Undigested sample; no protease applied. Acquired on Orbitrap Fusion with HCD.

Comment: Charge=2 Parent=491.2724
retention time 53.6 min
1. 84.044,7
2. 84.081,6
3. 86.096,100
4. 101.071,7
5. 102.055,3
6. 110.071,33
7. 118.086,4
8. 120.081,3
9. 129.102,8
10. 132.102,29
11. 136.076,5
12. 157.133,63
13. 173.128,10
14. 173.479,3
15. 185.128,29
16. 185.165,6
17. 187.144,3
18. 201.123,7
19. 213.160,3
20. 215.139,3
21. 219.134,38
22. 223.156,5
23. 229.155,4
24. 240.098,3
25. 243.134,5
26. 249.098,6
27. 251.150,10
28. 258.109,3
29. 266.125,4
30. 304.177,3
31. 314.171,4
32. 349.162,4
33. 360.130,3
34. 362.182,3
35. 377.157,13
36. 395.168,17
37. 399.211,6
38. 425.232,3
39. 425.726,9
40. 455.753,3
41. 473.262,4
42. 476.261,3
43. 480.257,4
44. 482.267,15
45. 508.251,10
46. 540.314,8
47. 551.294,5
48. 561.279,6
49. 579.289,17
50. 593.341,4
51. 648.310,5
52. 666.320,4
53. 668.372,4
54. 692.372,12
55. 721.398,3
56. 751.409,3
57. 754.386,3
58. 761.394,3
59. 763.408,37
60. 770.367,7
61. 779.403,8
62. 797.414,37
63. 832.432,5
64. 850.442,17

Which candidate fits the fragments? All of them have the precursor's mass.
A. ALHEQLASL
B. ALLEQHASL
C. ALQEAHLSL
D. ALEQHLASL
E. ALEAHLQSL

D, i.e. ALEQHLASL.

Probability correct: 99%
Annotation: immonium E-H2O = 84.044, immonium L/I = 86.096, immonium Q = 101.071, immonium E = 102.055, immonium H = 110.071, y1 = 132.102, a2 = 157.133, b2 = 185.128, y2-H2O = 201.123, internal LE-CO = 215.139, y2 = 219.134, internal HL-CO = 223.156, internal EQ-H2O = 240.098, internal LE = 243.134, internal HL = 251.150, internal EQ = 258.109, internal QH = 266.125, b3 = 314.171, internal EQH-H2O = 377.157, internal EQH = 395.168, y7 2+ = 399.211, b8 2+ = 425.726, y8 2+ = 455.753, p-H2O 2+ = 482.267, internal LEQH = 508.251, y5 = 540.314, a5 = 551.294, b5-H2O = 561.279, b5 = 579.289, y6 = 668.372, b6 = 692.372, b7 = 763.408, y7-H2O = 779.403, y7 = 797.414, b8-H2O = 832.432, b8 = 850.442